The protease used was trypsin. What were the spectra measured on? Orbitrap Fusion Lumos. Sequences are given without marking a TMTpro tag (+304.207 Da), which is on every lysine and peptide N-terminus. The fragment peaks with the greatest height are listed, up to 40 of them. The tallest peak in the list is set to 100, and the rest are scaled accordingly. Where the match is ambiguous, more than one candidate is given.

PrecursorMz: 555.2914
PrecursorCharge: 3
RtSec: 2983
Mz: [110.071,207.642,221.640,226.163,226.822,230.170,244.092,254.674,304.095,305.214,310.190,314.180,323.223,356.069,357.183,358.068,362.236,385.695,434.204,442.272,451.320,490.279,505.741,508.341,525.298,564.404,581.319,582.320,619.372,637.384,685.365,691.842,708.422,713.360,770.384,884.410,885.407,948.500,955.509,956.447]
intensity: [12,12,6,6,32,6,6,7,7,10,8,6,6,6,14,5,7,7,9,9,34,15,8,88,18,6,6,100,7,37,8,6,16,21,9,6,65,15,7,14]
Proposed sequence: GYGMGDAAEGK
Certainty: high
Alternatives: none close
Chemical formula: C59[13C]14H116N14[15N]4O23S; Mass error: -0.5 ppm; Neutral mass: 1662.852 Da
Peaks accounted for:
451.320	y1+
226.163	y1++
508.341	y2+
254.674	y2++
637.384	y3+
708.422	y4+
362.236	b1+
525.298	b2+
582.320	b3+
713.360	b4+
770.384	b5+
885.407	b6+
956.447	b7+
619.372	y3-H2O+
310.190	y3-H2O++
685.365	a4+
244.092	int(GDA)
304.095	int(MGD)
305.214	cleaved tag